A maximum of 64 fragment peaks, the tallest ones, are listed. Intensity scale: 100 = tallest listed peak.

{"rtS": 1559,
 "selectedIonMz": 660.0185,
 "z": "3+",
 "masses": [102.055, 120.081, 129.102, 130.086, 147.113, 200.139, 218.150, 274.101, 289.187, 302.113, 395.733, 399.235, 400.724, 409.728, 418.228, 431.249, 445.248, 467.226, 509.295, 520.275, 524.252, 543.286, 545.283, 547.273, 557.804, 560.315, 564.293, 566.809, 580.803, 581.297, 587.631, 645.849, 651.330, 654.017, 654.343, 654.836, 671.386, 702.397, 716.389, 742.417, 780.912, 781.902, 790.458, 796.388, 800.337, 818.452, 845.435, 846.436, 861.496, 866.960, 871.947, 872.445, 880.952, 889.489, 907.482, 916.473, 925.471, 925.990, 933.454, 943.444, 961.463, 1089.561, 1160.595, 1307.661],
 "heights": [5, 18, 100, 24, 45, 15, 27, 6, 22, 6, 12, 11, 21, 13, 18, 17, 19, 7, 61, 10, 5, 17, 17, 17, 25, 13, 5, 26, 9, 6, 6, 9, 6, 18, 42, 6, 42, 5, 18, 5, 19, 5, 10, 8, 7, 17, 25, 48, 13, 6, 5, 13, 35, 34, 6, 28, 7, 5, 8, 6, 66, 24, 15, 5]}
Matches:
1. RIESGKFAKDWLEEAAK - firm
Error: +0.9 ppm | Matched intensity: 83% | Cleavages seen: 12 of 16 | Organism: Akkermansia muciniphila | Order not shown by the fragments: R1-E3, S4-G5, W11-L12
Labelled peaks: E immonium 102.06; F immonium 120.08; y1-H2O+ 129.10; y1-NH3+ 130.09; y1+ 147.11; y2-H2O+ 200.14; y2+ 218.15; int ESG 274.10; y3+ 289.19; int DW 302.11; b3+ 399.24; b7-H2O++ 400.72; b7++ 409.73; y4+ 418.23; b8++ 445.25; b9++ 509.30; b5+ 543.29; y9++ 545.28; y5+ 547.27; b10-H2O++ 557.80; b10++ 566.81; y10++ 580.80; b11-NH3++ 651.33; precursor-H2O+++ 654.02; b6+ 671.39; b12++ 716.39; b13++ 780.91; y14-NH3++ 781.90; a7+ 790.46; b7+ 818.45; b14++ 845.44; y7+ 846.44; a8+ 861.50; b15-H2O++ 871.95; b15-NH3++ 872.45; b15++ 880.95; b8+ 889.49; b16++ 916.47; y8-H2O+ 943.44; y8+ 961.46; y9+ 1089.56; y10+ 1160.60; y11+ 1307.66

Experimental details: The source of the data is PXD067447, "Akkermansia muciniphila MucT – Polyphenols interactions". Source organism: Akkermansia muciniphila ATCC BAA-835. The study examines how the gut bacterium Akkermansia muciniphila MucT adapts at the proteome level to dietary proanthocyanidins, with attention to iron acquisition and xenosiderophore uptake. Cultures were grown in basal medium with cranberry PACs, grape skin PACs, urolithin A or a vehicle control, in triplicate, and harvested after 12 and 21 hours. Recorded for this sample: strain: MucT (ATCC BAA-835); material: cells; medium: basal medium; treatment: vehicle control; time: 21 h. The proteins underwent trypsin digestion. MS/MS on Orbitrap Exploris 480, fragmentation by HCD.